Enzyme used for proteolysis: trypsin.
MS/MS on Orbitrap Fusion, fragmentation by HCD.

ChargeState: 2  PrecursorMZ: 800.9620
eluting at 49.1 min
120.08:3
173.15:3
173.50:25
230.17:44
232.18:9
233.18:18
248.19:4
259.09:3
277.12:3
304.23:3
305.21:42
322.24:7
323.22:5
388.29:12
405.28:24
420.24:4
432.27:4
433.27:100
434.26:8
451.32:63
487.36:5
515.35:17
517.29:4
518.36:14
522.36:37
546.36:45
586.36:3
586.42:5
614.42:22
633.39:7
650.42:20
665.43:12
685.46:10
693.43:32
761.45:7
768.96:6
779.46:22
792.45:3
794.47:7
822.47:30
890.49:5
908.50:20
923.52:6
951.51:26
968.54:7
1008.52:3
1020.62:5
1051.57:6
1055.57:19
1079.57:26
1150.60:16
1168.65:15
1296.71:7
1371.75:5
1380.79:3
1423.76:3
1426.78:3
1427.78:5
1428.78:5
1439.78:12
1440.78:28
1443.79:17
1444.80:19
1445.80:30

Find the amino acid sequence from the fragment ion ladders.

Precursor neutral mass is 1599.909 Da (m/z 800.9620, charge state 2+).

y series, C-terminal end first, starting from the mass of water plus a proton (19.018):
y1 451.32: +432.30 = K(+304.21)
y2 522.36: +71.04 = A
y3 650.42: +128.06 = Q
y4 779.46: +129.04 = E
y5 908.50: +129.04 = E
y6 1055.57: +147.07 = F
y7 1168.65: +113.08 = L/I
The last y ion falls 432.27 short of MH+, which corresponds to Q with the terminal +304.21

For the b series, read from the N-terminus and start from a proton (1.007):
b1 433.27: +432.26 = Q with the terminal +304.21
b2 546.36: +113.09 = L/I
b3 693.43: +147.07 = F
b4 822.47: +129.04 = E
b5 951.51: +129.04 = E
b6 1079.57: +128.06 = Q
b7 1150.60: +71.03 = A
End of the b ladder to MH+ - H2O: 432.31 = K(+304.21)

It matches (+304.21)-QLFEEQAK(+304.21), which is 1599.912 Da by calculation. The mass differences alone cannot distinguish L from I.

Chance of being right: 99%
Fragment assignments: b1 (433.27) | y1 (451.32) | b2 (546.36) | tag ion (305.21) | y2 (522.36) | b3 (693.43) | b4 (822.47) | b5 (951.51) | b6 (1079.57) | a1 (405.28) | y4 (779.46) | y3 (650.42) | y5 (908.50) | y6 (1055.57) | b7 (1150.60) | y7 (1168.65) | a2 (518.36) | a3 (665.43) | y3-NH3 (633.39) | y4-H2O (761.45) | a4 (794.47) | a6 (1051.57) | a5 (923.52) | y5-H2O (890.49) | F immonium (120.08) | internal-FE (277.12) | internal-EE (259.09) | prec-NH3++ (792.45)